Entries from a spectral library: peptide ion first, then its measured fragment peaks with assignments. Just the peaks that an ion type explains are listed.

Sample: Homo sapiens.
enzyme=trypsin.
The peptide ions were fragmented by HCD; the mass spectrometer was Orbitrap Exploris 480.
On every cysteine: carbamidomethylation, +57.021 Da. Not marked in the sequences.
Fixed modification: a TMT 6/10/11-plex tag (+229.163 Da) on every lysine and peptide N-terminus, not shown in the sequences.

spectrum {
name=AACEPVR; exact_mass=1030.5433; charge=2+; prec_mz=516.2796
"m/e","Abund","ion"
"112.0866","7","imm(R-NH3)"
"133.0435","5","imm(C(cam))"
"158.0922","11","y1-NH3"
"169.1333","12","int PV-CO"
"175.1191","69","y1"
"197.1288","10","int PV"
"230.1705","51","cleaved tag"
"257.1602","5","y2-NH3"
"273.2133","11","a1"
"301.2054","13","b1"
"353.2253","4","y3-H2O"
"354.2139","29","y3-NH3"
"371.2405","54","y3"
"504.2797","9","a3"
"532.2731","39","b3"
"633.3209","31","a4"
"660.3128","12","y5"
"661.3166","100","b4"
"731.3392","19","y6"
"758.3655","20","b5"
"829.4444","10","a6"
"857.4257","14","b6"
}
Conf.: 99%

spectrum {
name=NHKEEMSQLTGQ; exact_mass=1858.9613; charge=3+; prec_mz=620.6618
"m/e","Abund","ion"
"110.0713","34","imm(H)"
"147.0762","59","y1"
"187.0708","43","y2-NH3"
"204.0977","41","y2"
"230.1698","100","cleaved tag"
"305.1453","9","y3"
"344.2105","8","b1"
"419.7664","8","b3 2+"
"484.2916","15","b4 2+"
"548.8110","51","b5 2+"
"614.3299","43","b6 2+"
"648.8404","30","b7-H2O 2+"
"657.8478","40","b7 2+"
"712.8732","18","b8-H2O 2+"
"721.8779","87","b8 2+"
"778.4171","15","b9 2+"
"819.9368","7","b10-H2O 2+"
"820.4380","10","b10-H2O 2+ 13C"
}
Conf.: 99%